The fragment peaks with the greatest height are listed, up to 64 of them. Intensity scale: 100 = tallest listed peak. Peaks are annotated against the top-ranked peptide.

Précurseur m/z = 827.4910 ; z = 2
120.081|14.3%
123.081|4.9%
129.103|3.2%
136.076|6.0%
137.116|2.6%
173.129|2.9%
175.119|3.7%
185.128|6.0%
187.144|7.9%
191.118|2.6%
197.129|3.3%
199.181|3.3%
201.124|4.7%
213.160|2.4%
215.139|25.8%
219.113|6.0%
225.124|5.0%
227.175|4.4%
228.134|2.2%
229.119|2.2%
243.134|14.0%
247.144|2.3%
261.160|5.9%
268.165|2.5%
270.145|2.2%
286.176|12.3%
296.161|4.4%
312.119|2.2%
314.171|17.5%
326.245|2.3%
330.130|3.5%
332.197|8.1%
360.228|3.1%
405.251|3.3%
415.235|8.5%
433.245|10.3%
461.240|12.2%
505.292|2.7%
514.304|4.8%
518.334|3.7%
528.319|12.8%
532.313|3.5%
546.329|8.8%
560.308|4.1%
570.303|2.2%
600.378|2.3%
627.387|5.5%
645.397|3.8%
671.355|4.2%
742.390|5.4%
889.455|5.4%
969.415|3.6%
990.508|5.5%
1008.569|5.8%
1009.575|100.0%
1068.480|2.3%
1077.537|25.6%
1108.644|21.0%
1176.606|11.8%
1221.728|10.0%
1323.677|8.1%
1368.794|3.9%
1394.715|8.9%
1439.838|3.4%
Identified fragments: y1 (185.128), y8 (1009.575), y8++ (505.292), y9 (1108.644), y10 (1221.728), y11 (1368.794), y12 (1439.838), b2 (215.139), b3 (286.176), b4 (433.245), b5 (546.329), b6 (645.397), y2-NH3 (296.161), b2-H2O (197.129), b3-H2O (268.165), b4-H2O (415.235), b5-H2O (528.319), b6-H2O (627.387), a2 (187.144), a4 (405.251), a5 (518.334), internal-AF-CO (191.118), internal-IL-CO (199.181), internal-LV (213.160), internal-AF (219.113), internal-LE-H2O (225.124), internal-IL (227.175), internal-LE (243.134), internal-FL (261.160), internal-LAF (332.197), internal-FLV (360.228), imm(F) (120.081)
Leading candidate: TLAFLVPMLEILQR[Label:13C(6)15N(4)] - high, 90%
Modified residues: a heavy SILAC label on R14 | Elemental formula: C71[13C]6H130N14[15N]4O19S | Intensity explained: 65% | Bond coverage: 6 of 13 | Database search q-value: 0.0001 | Precursor neutral mass: 1652.967 Da | Order not shown by the fragments: T1-L2, P7-Q13

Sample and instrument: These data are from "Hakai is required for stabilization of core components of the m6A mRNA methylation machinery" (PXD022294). The biological source of the sample is Drosophila melanogaster. Experimental condition: strain: S2R+; material: cells; silac mix: Hakai knockdown (heavy) vs lacZ control knockdown (light), forward. Protease for the digest: trypsin. Setup: Q Exactive Plus, HCD.